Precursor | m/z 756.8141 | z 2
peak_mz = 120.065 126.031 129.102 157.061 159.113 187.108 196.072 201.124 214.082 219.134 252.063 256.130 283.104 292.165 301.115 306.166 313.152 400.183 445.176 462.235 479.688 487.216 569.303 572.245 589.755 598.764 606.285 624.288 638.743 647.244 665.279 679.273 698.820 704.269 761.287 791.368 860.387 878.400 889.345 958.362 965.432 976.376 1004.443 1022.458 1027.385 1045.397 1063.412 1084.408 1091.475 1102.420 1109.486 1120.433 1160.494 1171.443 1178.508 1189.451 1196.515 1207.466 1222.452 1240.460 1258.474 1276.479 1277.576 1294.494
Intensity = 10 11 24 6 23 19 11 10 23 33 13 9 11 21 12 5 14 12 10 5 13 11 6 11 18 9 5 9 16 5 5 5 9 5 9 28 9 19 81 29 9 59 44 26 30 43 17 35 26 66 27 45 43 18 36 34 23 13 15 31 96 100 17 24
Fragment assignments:
- 120.065: y1
- 159.113: internal SV-CO
- 187.108: internal SV
- 201.124: y2-H2O
- 219.134: y2
- 292.165: b2
- 306.166: y3
- 445.176: b8^2+
- 462.235: b4-H3PO4
- 479.688: b9-H2O^2+
- 598.764: b13-H3PO4^2+
- 606.285: b6-H3PO4
- 624.288: y7
- 638.743: b13-H2O^2+
- 647.244: b5
- 704.269: b6
- 761.287: b7
- 791.368: b8-H3PO4
- 878.400: b9-H3PO4
- 889.345: b8
- 958.362: b9-H2O
- 965.432: b10-H3PO4
- 976.376: b9
- 1022.458: b11-H3PO4
- 1045.397: b10-H2O
- 1063.412: b10
- 1102.420: b11-H2O
- 1109.486: b12-H3PO4
- 1120.433: b11
- 1189.451: b12-H2O
- 1196.515: b13-H3PO4
- 1207.466: b12
- 1276.479: b13-H2O
- 1294.494: b13
ID: KYT(ph)SSGGQSSGSSVT
Match confidence: highly likely, 85%
Runners-up: KYTS(ph)SGGQSSGSSVT, less likely, 5%
The doubt is over which residue is modified.
Modified residues: phosphorylation on T3 | Elemental formula: C57H94N17O29P | Error: -0.3 ppm | Bonds covered: 11 of 14 | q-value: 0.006 | From protein: Uncharacterized protein (A0A913WWE5) | Residues: 2749-2763 | Taxon: Exaiptasia diaphana | Order taken from the database: K1-Y2, T3-S5

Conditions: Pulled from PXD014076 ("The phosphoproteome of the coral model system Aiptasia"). The sample material stems from Exaiptasia diaphana. Urea lysis, FASP trypsin/Lys-C digestion, high pH reversed-phase fractionation, TiO2 phosphopeptide enrichment, nanoLC on C18 with Q Exactive HF (DDA) or Orbitrap Fusion Lumos (DIA). Experimental condition: material: whole anemones; extract: TiO2 phosphopeptide enrichment after high pH fractionation. The enzyme used for digestion was trypsin. Processing: isotope clusters collapsed and converted to charge 1; other peaks left as measured.